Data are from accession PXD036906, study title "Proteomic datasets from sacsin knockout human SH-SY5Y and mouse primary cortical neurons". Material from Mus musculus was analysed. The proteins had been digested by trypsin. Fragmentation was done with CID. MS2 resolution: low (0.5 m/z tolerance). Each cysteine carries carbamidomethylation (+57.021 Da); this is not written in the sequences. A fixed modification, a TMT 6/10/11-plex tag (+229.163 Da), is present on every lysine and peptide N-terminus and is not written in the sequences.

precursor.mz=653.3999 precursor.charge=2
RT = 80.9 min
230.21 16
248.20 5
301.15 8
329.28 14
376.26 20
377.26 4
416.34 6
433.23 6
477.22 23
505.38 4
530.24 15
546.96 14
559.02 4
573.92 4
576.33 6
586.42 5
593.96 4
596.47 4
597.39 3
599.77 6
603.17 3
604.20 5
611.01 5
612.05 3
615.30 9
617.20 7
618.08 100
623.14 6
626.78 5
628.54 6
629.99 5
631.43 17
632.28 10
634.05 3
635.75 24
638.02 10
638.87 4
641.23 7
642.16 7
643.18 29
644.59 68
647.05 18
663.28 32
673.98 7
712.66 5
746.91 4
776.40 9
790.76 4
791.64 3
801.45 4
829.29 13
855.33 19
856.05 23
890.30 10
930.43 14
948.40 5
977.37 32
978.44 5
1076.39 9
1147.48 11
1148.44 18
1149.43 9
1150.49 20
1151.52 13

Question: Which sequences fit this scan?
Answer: VSNIWTK [almost certain, 99%]

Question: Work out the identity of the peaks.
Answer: 301.15 a1 | 329.28 b1 | 376.26 y1 | 377.26 y1 M+1 | 416.34 b2 | 477.22 y2 | 530.24 b3 | 615.30 a4 | 643.18 b4 | 644.59 precursor-H2O++ | 663.28 y3 | 776.40 y4 | 801.45 a5 | 829.29 b5 | 890.30 y5 | 930.43 b6 | 977.37 y6 | 978.44 y6 M+1

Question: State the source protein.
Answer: Leucine-rich repeat and fibronectin type-III domain-containing protein 2 (Lrfn2, Q80TG9), residues 747 to 753.

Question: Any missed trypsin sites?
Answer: None were missed.